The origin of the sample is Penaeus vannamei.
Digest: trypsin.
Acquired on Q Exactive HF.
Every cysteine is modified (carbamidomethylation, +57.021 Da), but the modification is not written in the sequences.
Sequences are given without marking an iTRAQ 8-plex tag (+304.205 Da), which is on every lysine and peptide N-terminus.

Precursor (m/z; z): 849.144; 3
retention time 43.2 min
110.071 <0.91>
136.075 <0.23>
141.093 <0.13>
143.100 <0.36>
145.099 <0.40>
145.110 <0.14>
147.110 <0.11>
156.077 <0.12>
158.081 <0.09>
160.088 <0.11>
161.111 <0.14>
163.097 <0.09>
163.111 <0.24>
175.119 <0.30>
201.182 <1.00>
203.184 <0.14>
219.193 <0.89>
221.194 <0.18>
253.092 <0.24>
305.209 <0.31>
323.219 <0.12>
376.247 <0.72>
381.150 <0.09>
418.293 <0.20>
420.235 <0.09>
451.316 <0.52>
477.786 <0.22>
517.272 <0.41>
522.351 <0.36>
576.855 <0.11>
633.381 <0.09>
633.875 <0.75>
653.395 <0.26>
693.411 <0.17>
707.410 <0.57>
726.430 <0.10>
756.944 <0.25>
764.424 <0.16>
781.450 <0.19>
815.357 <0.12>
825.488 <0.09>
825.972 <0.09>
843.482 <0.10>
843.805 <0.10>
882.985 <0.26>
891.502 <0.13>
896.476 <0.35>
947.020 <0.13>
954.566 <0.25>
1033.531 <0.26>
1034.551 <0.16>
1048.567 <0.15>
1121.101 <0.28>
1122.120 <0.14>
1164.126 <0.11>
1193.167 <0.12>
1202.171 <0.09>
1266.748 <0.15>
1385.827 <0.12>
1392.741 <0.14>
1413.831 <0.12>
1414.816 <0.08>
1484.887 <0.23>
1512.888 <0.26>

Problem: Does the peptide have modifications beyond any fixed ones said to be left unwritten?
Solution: Modifications to report: none.

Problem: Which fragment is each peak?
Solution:
451.316 → y1
522.351 → y2
653.395 → y3
781.450 → y4
896.476 → y5
1033.531 → y6
517.272 → y6++
376.247 → b1
954.566 → b6
477.786 → b6++
576.855 → b8++
1266.748 → b9
633.875 → b9++
1413.831 → b10
707.410 → b10++
1512.888 → b11
756.944 → b11++
825.488 → b12++
882.985 → b13++
947.020 → b14++
764.424 → y4-NH3
1484.887 → a11
843.482 → precursor-NH3+++
253.092 → int(HD)
381.150 → int(HDQ)
110.071 → immonium H

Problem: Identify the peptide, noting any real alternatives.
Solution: APIRPDVVNFVHDQMAK (near certain)

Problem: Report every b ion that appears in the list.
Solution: b1, b6, b8, b9, b10, b11, b12, b13 and b14.